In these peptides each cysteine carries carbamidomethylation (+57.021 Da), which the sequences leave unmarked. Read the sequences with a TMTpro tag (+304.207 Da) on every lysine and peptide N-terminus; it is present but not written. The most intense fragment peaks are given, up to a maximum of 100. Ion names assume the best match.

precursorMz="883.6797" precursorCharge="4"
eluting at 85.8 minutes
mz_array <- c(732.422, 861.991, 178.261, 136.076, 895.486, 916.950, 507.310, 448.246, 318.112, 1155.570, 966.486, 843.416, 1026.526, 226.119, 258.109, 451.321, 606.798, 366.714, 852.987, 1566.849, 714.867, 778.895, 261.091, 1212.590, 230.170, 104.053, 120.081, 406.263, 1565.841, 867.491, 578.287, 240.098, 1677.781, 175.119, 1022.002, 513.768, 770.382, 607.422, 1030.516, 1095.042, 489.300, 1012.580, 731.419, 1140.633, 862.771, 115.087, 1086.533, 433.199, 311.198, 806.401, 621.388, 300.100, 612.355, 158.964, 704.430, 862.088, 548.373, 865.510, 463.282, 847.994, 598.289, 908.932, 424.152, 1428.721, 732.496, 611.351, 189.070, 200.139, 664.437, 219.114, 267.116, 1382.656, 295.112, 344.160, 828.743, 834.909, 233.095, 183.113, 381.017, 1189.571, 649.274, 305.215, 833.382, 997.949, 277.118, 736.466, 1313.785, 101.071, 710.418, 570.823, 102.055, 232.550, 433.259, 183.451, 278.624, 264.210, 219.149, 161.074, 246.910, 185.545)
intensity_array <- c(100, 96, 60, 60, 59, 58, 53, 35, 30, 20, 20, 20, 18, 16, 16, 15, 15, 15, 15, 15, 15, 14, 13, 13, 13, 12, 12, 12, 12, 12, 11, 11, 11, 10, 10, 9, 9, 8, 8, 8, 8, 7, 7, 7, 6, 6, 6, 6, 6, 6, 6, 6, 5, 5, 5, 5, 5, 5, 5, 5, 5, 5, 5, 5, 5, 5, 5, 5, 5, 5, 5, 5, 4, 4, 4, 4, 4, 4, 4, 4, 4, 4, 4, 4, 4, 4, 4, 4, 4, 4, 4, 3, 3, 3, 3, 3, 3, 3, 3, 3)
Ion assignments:
mz,ion
175.119,y1
607.422,y2
736.466,y3
865.510,y4
433.259,y4++
1012.580,y5
1140.633,y6
570.823,y6++
1428.721,y8
714.867,y8++
778.895,y9++
843.416,y10++
916.950,y11++
966.486,y12++
1030.516,y13++
1095.042,y14++
406.263,b1
507.310,b2
732.422,b4
895.486,b5
1026.526,b6
1155.570,b7
1212.590,b8
770.382,y9-NH3++
834.909,y10-NH3++
1022.002,y13-NH3++
1086.533,y14-NH3++
489.300,b2-H2O
704.430,a4
867.491,a5
161.074,internal GM-CO
189.070,internal GM
226.119,internal PQ
233.095,internal ME-CO
240.098,internal EQ-H2O
258.109,internal EQ
261.091,internal ME
267.116,internal YM-CO
277.118,internal FE
295.112,internal YM
300.100,internal MEG-H2O
318.112,internal MEG
424.152,internal YME
101.071,Imm-Q
102.055,Imm-E
104.053,Imm-M
120.081,Imm-F
136.076,Imm-Y
305.215,intact tag
Assignment: TTPQYMEGMEQVFEQCQQFEEKR
Reliability: firm, 99%
Elemental formula: C140[13C]14H237N35[15N]4O49S3 | Calculated mass: 3530.6766 Da | Error: +3.7 ppm | Bond coverage: 20 of 22 | Source protein: Protein kinase C and casein kinase substrate in neurons protein 1 (Pacsin1, Q61644) | Protein positions: 216-238 | Organism: Mus musculus | Stretches of unproven order: P3-Q4, C16-Q17

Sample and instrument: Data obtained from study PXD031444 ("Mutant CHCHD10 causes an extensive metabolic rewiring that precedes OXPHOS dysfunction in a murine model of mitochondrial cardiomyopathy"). The biological source of the sample is Mus musculus. Experimental condition: material: heart. Cleavage enzyme: trypsin. Peptides were fragmented with HCD and the spectra were recorded on Orbitrap Fusion Lumos.